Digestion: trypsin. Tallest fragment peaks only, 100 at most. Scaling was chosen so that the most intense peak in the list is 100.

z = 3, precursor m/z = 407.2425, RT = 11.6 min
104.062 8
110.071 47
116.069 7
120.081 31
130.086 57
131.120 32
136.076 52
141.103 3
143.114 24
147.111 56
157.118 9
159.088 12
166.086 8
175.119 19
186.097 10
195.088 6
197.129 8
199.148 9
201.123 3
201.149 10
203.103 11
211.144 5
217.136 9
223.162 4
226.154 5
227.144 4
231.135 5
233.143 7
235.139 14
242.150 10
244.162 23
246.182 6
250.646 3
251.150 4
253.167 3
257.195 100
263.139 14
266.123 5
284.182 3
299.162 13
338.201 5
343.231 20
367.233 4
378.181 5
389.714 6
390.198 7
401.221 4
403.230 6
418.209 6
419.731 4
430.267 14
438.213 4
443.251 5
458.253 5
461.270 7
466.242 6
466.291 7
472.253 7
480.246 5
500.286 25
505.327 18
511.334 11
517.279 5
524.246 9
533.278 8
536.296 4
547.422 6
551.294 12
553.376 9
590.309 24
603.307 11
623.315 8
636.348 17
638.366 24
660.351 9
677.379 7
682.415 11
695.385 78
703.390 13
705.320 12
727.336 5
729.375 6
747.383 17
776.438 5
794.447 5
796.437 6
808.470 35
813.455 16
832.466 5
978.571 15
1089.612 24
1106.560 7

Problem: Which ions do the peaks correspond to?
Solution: 110.071: imm(H); 130.086: y1-NH3; 147.111: y1; 242.150: b2; 246.182: y2; 266.123: internal-GHA; 343.231: y3; 430.267: y4; 638.366: y6; 677.379: y7-H2O; 695.385: y7; 808.470: y8; 978.571: y10; 1089.612: y11-NH3

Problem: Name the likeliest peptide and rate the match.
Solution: LQGLIGHASPVK
Probability correct: 99%

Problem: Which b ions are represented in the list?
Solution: b2.

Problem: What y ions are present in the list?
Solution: y1, y2, y3, y4, y6, y7, y8 and y10.

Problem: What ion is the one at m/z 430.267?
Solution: m/z: 430.267 | Ion: y4 | Description: the last 4 residues (SPVK), charge 1+

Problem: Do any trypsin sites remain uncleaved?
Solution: Count: 0.